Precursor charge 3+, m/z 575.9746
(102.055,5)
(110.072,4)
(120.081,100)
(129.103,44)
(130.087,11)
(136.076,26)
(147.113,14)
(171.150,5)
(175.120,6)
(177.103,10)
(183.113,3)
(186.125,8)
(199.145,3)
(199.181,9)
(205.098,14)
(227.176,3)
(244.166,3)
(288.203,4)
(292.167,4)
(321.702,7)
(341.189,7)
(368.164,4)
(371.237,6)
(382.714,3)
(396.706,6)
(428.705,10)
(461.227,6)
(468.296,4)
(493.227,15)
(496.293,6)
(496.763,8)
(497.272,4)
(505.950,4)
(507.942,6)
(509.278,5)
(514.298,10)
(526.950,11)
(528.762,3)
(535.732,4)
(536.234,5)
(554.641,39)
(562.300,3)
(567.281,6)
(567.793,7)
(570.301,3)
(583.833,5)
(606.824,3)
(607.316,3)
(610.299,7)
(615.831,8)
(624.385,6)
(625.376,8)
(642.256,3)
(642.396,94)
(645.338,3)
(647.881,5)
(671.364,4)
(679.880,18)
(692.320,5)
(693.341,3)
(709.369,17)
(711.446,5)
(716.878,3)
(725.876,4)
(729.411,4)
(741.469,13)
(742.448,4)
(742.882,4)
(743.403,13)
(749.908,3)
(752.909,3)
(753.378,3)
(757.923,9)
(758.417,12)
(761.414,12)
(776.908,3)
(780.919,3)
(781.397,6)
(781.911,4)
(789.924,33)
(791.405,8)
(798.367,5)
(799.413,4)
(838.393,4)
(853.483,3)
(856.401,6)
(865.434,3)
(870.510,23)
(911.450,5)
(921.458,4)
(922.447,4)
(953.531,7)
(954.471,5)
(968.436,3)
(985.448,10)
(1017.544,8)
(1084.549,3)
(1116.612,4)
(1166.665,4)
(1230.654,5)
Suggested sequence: FGYKNVM(ox)EVPRLEK (prob. 99%)
Elemental formula: C78H124N20O22S; Calculated mass: 1724.8920 Da; Backbone bonds with an ion: 11 of 13; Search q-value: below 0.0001; Source protein: Large ribosomal subunit protein uL5 (rplE, A0A1M6G908); Position in protein: 20-33; Observed mass: 1724.902 Da
Fragment ions:
120.08: imm(F)
642.40: y5
129.10: y1-H2O
554.64: p-CH4SO+++
789.92: y13++
136.08: imm(Y)
870.51: y7
679.88: y11++
709.37: b6
493.23: b8++
147.11: y1
205.10: b2
741.47: y6
761.41: y12++
526.95: y13+++
130.09: y1-NH3
177.10: a2
985.45: b8
428.71: b7++
757.92: y13-CH4SO++
625.38: y5-NH3
615.83: y10++
1017.54: y8
321.70: y5++
610.30: b5
781.40: b13-H2O++
496.29: internal PRLE
507.94: y12+++
624.39: y5-H2O
371.24: y6++
856.40: b7
583.83: y10-CH4SO++
1230.65: y10
102.06: imm(E)
509.28: y8++
647.88: y11-CH4SO++
729.41: y12-CH4SO++
1116.61: y9
1166.67: y10-CH4SO
725.88: b12++
292.17: internal YK
368.16: b3
671.36: y11-NH3++
838.39: b7-H2O
606.82: y10-H2O++
780.92: y13-H2O++
716.88: b12-H2O++
853.48: y7-NH3
570.30: p-NH3+++
607.32: y10-NH3++

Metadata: The sample was obtained from Desulfofundulus sp. TPOSR. Digested with trypsin. Mass spectrometer: Orbitrap Exploris 480. Fragmentation method: HCD.